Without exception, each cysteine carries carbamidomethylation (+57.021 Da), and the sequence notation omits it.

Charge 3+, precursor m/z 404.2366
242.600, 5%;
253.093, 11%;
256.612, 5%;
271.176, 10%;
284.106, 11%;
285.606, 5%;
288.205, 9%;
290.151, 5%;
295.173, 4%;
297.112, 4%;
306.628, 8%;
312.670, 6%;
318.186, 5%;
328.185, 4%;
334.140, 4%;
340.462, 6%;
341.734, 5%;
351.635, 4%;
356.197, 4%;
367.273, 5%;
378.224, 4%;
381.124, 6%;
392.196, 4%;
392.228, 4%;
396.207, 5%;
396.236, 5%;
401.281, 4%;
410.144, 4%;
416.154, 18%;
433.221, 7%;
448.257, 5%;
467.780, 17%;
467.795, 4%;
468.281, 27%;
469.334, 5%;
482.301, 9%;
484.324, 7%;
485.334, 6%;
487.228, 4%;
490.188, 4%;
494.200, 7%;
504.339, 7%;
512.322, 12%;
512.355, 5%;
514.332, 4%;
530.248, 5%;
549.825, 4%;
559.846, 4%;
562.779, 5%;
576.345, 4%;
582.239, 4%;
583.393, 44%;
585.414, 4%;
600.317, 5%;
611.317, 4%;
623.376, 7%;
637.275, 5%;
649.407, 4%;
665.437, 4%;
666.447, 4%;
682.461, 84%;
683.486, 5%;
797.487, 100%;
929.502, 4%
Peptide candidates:
#1 LYHDVVT[-18.0106]IIR - fair, 65%
#2 LYHDVVT[-18.0106]ILR - speculative, 25%
The sequence fits with Ile and with Leu.
Matched peaks, taking the likeliest candidate:
y7+ 797.49
y6+ 682.46
y5+ 583.39
internal YHD 416.15
y8++ 467.78
internal HD 253.09
y2-NH3+ 271.18
y2+ 288.21
y4+ 484.32
y6++ 341.73
b3-H2O+ 396.21
y6-NH3+ 665.44

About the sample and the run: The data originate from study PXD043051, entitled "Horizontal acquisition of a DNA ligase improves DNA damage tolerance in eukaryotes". The material is from Adineta vaga. Sample details: material: whole animal soluble protein extract. The peptides result from digestion with trypsin. Acquired on timsTOF Pro.